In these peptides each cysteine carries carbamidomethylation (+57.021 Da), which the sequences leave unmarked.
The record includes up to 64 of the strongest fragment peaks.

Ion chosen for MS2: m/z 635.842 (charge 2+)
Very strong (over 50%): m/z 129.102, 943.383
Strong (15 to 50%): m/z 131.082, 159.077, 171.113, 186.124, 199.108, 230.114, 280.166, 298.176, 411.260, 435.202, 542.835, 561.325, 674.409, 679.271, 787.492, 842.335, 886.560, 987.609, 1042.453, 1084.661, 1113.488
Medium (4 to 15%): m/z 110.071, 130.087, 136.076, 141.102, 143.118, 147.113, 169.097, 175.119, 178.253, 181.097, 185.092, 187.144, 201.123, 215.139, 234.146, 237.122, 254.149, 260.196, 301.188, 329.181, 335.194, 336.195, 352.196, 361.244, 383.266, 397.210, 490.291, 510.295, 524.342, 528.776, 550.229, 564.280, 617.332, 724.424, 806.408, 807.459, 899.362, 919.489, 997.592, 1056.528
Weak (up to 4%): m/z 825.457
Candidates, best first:
#1 ITHILEPYER, 90%
Mods: none | Calculated monoisotopic mass: 1269.6717 Da | Explained intensity: 8% | Backbone bonds with an ion: 5 of 9 | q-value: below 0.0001 | Neutral mass: 1269.669 Da | Residues the ladder does not order: I1-T2, L5-E6, P7-E9
Ion assignments: 110.071: Imm-H, 136.076: Imm-Y, 175.119: y1, 187.144: a2, 215.139: b2, 352.196: b3, 528.776: y8++, 564.280: y4, 806.408: y6, 919.489: y7, 1056.528: y8
Further peaks fit a co-eluting peptide: GKPTVIIAETIK/2 at m/z 635.39, with 147.113: y1, 186.124: b2, 260.196: y2, 361.244: y3, 490.291: y4, 561.325: y5, 674.409: y6, 787.492: y7, 886.560: y8, 987.609: y9, 1084.661: y10

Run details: Sample from Moorella thermoacetica ATCC 39073. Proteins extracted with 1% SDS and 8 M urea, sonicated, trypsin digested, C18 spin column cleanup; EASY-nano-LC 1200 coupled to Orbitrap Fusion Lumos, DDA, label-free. Conditions of this sample: strain: ATCC 39073. The digesting enzyme was trypsin. Fragment spectra were generated by HCD and measured on Orbitrap Fusion Lumos.